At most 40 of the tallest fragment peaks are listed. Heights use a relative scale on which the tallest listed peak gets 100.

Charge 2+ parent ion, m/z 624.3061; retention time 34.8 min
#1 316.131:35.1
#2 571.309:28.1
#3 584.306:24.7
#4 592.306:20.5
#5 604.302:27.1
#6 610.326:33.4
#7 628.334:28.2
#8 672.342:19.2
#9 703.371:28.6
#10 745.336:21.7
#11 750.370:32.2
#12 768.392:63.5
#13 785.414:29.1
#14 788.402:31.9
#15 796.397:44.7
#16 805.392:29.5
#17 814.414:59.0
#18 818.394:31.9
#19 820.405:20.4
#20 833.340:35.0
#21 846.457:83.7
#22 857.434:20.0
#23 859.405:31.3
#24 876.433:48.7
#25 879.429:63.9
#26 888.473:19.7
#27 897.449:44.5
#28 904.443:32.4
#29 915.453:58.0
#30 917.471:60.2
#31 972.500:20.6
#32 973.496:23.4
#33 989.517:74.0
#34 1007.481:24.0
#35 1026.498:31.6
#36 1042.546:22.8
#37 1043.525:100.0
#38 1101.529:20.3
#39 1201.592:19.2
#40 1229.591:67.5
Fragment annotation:
- y6, 805.392
- y7 +A, 876.433
- y8 +L, 989.517
- b5, 571.309
- b6 +G, 628.334
- b7 +W, 814.414
- b8 +T, 915.453
- b9 +Q, 1043.525
- y2-NH3, 316.131
- y7-NH3, 859.405
- y8-NH3, 972.500
- y9-NH3, 1101.529
- b6-H2O, 610.326
- b7-H2O, 796.397
- b8-H2O, 897.449
- b9-NH3, 1026.498
- y8-NH3 13C, 973.496
Peptide matches:
- EELAKGWTQW (secure, 99%)
Modifications: none; Matched intensity: 47%

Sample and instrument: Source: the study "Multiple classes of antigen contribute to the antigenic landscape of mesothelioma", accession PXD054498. The biological material was derived from Homo sapiens. Sample details: material: pleural effusion cells; clinical group: epithelioid malignant pleural mesothelioma; extract: HLA class I peptides (W6/32 immunoprecipitation). No digest: the peptides were measured without adding a protease. What were the spectra measured on? Bruker Daltonics timsTOF series.